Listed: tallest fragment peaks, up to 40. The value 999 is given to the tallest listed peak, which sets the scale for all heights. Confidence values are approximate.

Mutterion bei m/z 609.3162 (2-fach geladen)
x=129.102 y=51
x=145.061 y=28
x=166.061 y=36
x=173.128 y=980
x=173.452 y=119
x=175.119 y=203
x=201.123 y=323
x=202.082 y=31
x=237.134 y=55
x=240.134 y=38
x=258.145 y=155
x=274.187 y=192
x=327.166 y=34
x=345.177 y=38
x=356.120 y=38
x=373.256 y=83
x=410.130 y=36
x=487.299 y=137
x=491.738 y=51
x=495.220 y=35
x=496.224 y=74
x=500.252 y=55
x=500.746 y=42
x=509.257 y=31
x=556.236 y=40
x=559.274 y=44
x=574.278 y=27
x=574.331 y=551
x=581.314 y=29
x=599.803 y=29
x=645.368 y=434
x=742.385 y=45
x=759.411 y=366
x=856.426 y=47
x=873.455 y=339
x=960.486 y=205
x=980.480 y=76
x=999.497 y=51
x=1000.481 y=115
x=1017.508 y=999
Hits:
1) SLGSNNASNVVR 0.99
Elemental formula: C48H84N18O19
Error: +1.5 ppm
Share of listed intensity explained: 89%
Cleavages seen: 10 of 11
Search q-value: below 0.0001
Observed mass: 1216.618 Da
Stretches of unproven order: S1-L2
Ions assigned:
145.061  int. GS
173.128  a2
175.119  y1
201.123  b2
202.082  int. SN
240.134  b3-H2O
258.145  b3
274.187  y2
327.166  b4-H2O
345.177  b4
373.256  y3
487.299  y4
500.252  y10-H2O^2
500.746  y10-NH3^2
509.257  y10^2
556.236  b6-NH3
574.331  y5
645.368  y6
742.385  y7-NH3
759.411  y7
856.426  y8-NH3
873.455  y8
960.486  y9
999.497  y10-H2O
1000.481  y10-NH3
1017.508  y10

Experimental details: Species listed for the study: Sulfurospirillum multivorans and Sulfurospirillum cavolei NBRC 109482. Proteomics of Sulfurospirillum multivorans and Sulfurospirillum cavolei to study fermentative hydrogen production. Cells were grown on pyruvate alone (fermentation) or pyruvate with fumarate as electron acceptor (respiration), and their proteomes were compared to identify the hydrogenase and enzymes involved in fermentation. Recorded for this sample: material: cells; extract: crude extract, short SDS gel cleanup. Digestion enzyme: trypsin. Note that the data were acquired on Orbitrap Fusion with HCD fragmentation.